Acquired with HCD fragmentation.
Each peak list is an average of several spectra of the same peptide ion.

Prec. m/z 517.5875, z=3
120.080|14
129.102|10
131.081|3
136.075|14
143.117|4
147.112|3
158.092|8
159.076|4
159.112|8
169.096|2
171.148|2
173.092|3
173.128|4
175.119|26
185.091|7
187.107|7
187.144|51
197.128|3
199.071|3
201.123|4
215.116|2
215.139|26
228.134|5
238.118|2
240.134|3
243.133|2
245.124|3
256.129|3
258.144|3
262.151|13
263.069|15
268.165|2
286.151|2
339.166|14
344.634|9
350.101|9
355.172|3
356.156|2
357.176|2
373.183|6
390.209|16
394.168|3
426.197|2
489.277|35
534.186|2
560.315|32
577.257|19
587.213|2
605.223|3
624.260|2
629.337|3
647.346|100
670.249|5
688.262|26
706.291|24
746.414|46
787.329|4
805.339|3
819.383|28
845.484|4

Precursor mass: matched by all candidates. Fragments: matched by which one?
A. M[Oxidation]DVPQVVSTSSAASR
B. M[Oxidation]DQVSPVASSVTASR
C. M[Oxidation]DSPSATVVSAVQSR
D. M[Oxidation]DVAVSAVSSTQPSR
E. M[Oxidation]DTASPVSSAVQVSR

Option C. Matches (b and y ions) = 3 for A, 3 for B, 13 for C, 3 for D and 6 for E.

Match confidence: 99%
Peak labels:
| m/z | ion |
|---|---|
| 131.081 | int SA-28 |
| 158.092 | y1-17 |
| 159.076 | int SA |
| 159.112 | int VS-28 |
| 169.096 | int VS-18 |
| 173.092 | int AT |
| 173.128 | int TV-28 |
| 175.119 | y1 |
| 185.091 | int SP |
| 187.107 | int VS |
| 199.071 | b2-64 |
| 201.123 | int TV |
| 228.134 | int VQ |
| 238.118 | int PSA-18 |
| 240.134 | int VSA-18 |
| 245.124 | y2-17 |
| 256.129 | int PSA |
| 258.144 | int VSA |
| 262.151 | y2 |
| 263.069 | b2 |
| 350.101 | b3 |
| 357.176 | int PSAT |
| 373.183 | y3-17 |
| 390.209 | y3 |
| 489.277 | y4 |
| 534.186 | b5 |
| 560.315 | y5 |
| 587.213 | b6-18 |
| 605.223 | b6 |
| 629.337 | y6-18 |
| 647.346 | y6 |
| 688.262 | b7-18 |
| 746.414 | y7 |
| 787.329 | b8-18 |
| 805.339 | b8 |
| 845.484 | y8 |